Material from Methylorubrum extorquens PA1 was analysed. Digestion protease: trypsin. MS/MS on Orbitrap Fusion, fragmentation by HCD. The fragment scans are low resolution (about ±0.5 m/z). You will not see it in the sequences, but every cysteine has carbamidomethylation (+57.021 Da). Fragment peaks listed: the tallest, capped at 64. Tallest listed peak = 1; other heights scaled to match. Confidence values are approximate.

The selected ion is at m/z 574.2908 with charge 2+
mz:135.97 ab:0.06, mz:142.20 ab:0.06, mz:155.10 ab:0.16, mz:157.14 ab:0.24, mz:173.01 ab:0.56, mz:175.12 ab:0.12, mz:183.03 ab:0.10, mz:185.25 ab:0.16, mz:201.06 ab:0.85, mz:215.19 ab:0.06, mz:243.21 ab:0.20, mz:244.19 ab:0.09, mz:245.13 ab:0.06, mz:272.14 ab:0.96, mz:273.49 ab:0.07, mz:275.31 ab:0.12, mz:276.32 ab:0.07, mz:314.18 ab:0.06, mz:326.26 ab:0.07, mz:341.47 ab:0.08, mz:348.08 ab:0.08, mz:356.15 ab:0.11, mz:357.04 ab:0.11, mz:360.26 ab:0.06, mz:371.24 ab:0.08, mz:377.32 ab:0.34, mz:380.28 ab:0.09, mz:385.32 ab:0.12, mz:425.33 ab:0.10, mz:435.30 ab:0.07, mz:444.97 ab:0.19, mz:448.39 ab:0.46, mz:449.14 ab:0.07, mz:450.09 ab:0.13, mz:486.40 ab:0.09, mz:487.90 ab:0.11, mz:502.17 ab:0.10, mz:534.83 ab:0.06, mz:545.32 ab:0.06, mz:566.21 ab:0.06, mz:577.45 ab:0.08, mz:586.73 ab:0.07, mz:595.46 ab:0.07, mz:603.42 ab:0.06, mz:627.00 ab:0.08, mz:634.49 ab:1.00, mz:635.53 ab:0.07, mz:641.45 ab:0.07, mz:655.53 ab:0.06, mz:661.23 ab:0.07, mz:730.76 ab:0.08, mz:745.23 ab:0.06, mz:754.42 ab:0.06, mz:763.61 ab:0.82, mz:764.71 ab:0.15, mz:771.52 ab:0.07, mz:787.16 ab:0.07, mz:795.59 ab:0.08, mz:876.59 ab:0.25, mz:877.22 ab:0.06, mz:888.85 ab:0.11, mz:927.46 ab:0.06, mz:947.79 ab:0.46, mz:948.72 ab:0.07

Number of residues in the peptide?
10 residues in total.

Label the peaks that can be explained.
  175.12 y1 +R
  377.32 y3 +TT
  448.39 y4 +A
  634.49 y5 +W
  763.61 y6 +E
  876.59 y7 +L
  947.79 y8 +A
  201.06 b2 +AE
  272.14 b3 +A
  385.32 b4 +L
  771.52 b7 +EWA
  157.14 y1-H2O
  360.26 y3-NH3
  183.03 b2-H2O
  173.01 a2
  486.40 a5
  635.53 y5 isotope
  764.71 y6 isotope
  948.72 y8 isotope

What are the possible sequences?
  AEALEWATTR: confident, 99%